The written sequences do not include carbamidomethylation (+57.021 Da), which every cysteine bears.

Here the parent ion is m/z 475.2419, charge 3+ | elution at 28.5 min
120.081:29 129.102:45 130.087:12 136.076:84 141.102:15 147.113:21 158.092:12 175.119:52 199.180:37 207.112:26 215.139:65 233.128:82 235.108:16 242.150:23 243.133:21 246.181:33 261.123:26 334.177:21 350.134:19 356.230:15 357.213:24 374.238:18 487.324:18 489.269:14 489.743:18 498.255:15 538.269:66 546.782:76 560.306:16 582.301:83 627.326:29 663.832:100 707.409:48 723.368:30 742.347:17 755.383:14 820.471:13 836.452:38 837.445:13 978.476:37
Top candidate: PYAPPRDFAAYR
Confidence: 0.99
Molecular formula: C67H94N18O17 | Precursor mass error: -0.4 ppm | Intensity explained: 57% | Bonds covered: 7 of 11 | Precursor neutral mass: 1422.704 Da | Order not shown by the fragments: P5-R6, F8-Y11
Peak labels:
- imm F, 120.081
- imm Y, 136.076
- y1-NH3, 158.092
- y1, 175.119
- internal-YA-CO, 207.112
- a2, 233.128
- internal-YA, 235.108
- b2, 261.123
- y8-NH3^2, 489.743
- y8^2, 498.255
- y9-NH3^2, 538.269
- y9^2, 546.782
- y10^2, 582.301
- y5, 627.326
- y11^2, 663.832
- y6, 742.347
- y8-NH3, 978.476

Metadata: Experimental condition: run type: standard. Frag. method: HCD. Material: synthetic peptides.